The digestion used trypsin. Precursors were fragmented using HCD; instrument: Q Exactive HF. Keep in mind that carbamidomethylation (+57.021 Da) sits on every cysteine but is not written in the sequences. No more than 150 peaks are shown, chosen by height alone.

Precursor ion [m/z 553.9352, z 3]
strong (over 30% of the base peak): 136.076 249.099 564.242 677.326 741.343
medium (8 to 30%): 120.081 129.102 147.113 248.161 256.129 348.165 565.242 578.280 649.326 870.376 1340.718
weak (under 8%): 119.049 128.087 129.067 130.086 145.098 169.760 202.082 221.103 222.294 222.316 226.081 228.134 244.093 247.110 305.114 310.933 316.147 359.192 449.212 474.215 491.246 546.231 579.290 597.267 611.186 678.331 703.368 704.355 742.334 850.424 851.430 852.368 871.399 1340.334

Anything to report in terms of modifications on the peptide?
Yes, it bears cyclisation to pyroglutamate on the N-terminus.

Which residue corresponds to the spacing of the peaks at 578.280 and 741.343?
Measured gap 163.063 versus residue mass 163.063: a match to tyrosine (Y).

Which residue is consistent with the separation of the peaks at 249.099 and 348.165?
The observed gap, 99.066, agrees with the residue mass of valine (V), 99.068.

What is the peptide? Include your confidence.
(pyro)-QHVTDLLEYSNETK
Chance of being right: 99%

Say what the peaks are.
[(129.102, "y1-H2O"), (130.086, "y1-NH3"), (136.076, "Y immonium"), (147.113, "y1"), (202.082, "int(SN)"), (221.103, "a2"), (226.081, "int(NE-H2O)"), (244.093, "int(NE)"), (248.161, "y2"), (249.099, "b2"), (348.165, "b3"), (359.192, "y3-H2O"), (449.212, "b4"), (474.215, "y4-NH3"), (491.246, "y4"), (546.231, "b5-H2O"), (564.242, "b5"), (565.242, "b5 isotope"), (578.280, "y5"), (649.326, "a6"), (677.326, "b6"), (678.331, "b6 isotope"), (741.343, "y6"), (852.368, "y7-H2O"), (870.376, "y7")]

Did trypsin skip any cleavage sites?
The peptide contains none.

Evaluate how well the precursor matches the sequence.
The theoretical m/z is 553.9335, which gives an error of +3.0 ppm.

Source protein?
Ribosomal protein (SMACR_06705, A0A8S8ZX73), residues 11 to 24.

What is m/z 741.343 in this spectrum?
m/z 741.343 = y6; the last 6 residues (YSNETK), charge 1+.